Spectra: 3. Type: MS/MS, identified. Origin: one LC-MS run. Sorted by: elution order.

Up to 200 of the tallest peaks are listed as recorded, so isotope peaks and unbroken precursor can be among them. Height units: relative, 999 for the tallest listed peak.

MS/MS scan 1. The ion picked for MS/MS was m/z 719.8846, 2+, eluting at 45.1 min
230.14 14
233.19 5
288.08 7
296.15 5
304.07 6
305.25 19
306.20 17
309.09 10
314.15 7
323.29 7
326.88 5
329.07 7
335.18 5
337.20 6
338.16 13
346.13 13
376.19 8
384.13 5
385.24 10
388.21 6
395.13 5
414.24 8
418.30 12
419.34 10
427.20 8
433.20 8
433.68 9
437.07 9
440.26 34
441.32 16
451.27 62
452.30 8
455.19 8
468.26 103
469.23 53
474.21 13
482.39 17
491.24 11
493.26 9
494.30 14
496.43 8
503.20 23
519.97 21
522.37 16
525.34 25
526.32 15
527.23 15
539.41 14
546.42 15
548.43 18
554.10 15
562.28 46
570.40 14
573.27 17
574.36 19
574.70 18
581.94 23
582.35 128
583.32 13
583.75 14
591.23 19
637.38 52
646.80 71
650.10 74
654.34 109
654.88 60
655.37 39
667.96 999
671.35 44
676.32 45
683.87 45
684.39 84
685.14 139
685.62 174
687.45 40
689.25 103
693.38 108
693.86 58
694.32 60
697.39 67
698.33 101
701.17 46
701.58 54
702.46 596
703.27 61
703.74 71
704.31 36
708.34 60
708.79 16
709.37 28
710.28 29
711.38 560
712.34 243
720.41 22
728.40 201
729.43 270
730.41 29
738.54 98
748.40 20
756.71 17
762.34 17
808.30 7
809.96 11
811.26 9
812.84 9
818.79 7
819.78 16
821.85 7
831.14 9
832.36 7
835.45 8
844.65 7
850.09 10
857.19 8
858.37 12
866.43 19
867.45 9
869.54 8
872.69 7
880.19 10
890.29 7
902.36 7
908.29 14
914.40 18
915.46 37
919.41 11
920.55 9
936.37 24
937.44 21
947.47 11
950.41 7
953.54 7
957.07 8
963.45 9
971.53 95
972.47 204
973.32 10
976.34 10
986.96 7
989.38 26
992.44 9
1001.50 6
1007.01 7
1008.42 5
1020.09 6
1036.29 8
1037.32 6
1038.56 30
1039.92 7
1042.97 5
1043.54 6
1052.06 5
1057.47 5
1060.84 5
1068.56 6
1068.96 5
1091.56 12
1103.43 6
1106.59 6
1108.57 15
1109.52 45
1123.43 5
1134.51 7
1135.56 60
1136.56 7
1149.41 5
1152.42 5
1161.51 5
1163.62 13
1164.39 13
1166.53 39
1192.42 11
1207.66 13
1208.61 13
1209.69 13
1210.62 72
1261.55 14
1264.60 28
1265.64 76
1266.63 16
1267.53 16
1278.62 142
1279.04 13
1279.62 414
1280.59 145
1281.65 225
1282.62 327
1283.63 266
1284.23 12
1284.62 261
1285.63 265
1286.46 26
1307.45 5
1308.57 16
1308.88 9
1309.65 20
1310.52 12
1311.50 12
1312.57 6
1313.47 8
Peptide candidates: {"(tmtpro)-YGGEPGATAGVR": "90%"}
PTMs: a TMTpro tag on the N-terminus
Annotated peaks: 440.26 -> a1, 468.26 -> b1, 503.20 -> y5, 525.34 -> b2, 582.35 -> b3, 583.32 -> b3 iso1, 693.38 -> b4-18, 728.40 -> y8, 936.37 -> b7, 971.53 -> y11, 1264.60 -> b11

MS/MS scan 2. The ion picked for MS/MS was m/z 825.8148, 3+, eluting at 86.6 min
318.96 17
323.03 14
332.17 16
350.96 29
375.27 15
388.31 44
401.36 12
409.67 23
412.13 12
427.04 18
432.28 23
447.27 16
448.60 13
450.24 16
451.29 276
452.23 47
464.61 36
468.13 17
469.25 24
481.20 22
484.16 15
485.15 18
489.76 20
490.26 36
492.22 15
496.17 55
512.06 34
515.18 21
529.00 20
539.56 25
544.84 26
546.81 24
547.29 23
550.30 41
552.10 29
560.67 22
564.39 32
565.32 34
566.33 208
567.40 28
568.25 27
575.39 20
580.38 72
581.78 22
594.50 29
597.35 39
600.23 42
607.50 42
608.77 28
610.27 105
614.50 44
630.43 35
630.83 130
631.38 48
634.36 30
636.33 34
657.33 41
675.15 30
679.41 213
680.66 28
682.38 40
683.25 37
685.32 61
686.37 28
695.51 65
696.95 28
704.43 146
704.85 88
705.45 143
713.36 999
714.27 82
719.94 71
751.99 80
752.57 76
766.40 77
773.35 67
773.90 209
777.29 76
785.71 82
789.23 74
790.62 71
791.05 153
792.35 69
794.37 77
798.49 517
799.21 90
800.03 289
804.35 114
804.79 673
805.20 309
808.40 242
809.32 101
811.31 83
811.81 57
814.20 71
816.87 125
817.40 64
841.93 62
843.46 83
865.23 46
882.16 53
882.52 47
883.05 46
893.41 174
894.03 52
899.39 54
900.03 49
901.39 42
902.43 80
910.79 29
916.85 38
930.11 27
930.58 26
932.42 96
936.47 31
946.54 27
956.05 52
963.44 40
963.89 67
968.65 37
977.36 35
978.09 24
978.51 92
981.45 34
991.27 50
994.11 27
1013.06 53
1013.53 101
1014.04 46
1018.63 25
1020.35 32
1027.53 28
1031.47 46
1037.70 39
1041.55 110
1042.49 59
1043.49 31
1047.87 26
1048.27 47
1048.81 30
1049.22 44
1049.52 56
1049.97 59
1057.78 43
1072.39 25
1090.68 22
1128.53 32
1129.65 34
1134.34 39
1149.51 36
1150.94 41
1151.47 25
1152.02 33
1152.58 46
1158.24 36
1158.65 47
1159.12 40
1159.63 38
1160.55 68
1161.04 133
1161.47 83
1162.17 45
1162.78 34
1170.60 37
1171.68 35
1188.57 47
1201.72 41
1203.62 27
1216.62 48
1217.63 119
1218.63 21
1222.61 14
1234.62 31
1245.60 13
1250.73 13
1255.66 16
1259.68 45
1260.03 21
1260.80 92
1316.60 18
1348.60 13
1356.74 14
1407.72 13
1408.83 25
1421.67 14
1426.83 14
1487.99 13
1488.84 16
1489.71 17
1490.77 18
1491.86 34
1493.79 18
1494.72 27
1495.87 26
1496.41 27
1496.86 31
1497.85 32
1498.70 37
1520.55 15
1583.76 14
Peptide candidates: {"(tmtpro)-M(ox)AGVDVPLLPLAHQYVK(tmtpro)": "99%"}
PTMs: a TMTpro tag on the N-terminus, oxidation on M1 and a TMTpro tag on K17
Annotated peaks: 451.29 -> y1, 550.30 -> y2, 580.38 -> b3, 630.83 -> y8^2+, 679.41 -> b4, 704.85 -> b11-18^2+, 713.36 -> y3, 714.27 -> y3 iso1, 794.37 -> b5, 893.41 -> b6, 978.51 -> y5, 1013.53 -> b16^2+, 1049.52 -> y6, 1216.62 -> b9, 1259.68 -> y8, 1426.83 -> b11, 1497.85 -> b12, 1498.70 -> b12 iso1

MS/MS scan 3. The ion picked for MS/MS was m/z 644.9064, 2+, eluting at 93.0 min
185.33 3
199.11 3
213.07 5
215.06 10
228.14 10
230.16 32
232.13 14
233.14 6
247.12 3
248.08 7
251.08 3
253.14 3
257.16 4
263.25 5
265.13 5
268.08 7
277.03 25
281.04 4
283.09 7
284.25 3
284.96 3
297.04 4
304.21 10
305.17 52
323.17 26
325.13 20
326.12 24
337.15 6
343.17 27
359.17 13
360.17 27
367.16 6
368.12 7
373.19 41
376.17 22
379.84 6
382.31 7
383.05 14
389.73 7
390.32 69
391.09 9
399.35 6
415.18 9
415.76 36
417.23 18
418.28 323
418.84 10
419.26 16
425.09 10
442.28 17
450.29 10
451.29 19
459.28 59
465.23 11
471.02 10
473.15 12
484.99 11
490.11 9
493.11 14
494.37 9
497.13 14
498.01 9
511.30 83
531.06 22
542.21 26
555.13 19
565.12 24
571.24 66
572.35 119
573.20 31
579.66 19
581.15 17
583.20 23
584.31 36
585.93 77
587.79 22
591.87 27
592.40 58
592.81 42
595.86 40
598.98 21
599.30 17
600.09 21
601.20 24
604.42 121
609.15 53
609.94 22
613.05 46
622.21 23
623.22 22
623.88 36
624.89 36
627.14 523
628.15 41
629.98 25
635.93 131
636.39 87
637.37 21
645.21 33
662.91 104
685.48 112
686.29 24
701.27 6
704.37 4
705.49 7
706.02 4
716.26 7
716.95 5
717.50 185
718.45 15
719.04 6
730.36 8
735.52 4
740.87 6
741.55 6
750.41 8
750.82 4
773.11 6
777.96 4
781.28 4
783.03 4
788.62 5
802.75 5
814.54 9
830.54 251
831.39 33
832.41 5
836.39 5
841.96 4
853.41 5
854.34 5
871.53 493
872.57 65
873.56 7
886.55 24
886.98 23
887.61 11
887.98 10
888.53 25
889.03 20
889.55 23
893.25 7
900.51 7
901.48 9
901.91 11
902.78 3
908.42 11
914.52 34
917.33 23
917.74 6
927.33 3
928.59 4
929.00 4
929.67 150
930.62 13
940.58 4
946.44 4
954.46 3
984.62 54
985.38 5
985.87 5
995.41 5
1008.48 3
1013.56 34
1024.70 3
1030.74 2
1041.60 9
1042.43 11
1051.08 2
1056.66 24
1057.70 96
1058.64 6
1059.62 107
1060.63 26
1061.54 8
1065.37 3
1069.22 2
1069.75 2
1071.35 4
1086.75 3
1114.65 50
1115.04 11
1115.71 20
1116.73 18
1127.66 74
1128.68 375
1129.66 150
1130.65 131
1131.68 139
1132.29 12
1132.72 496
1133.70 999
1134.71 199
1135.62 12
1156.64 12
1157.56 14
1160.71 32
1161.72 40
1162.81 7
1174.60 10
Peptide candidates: {"(tmtpro)-LWIIVQGR": "99%"}
PTMs: a TMTpro tag on the N-terminus
Annotated peaks: 230.16 -> y4^2+, 360.17 -> y3, 390.32 -> a1, 418.28 -> b1, 459.28 -> y4, 572.35 -> y5, 573.20 -> y5 iso1, 604.42 -> b2, 635.93 -> prec-18^2+, 685.48 -> y6, 686.29 -> y6 iso1, 717.50 -> b3, 718.45 -> b3 iso1, 830.54 -> b4, 831.39 -> b4 iso1, 871.53 -> y7, 872.57 -> y7 iso1, 929.67 -> b5, 930.62 -> b5 iso1, 1057.70 -> b6, 1058.64 -> b6 iso1, 1114.65 -> b7

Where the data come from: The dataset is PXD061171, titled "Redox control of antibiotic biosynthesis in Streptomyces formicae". Taxonomy: Streptomyces formicae. Experimental condition: material: whole-cell biomass; medium: SFM agar; time: 5 days growth. The sample was digested using trypsin. Peptides were fragmented with CID and the spectra were recorded on Orbitrap Eclipse. MS2 resolution: low (0.5 m/z tolerance).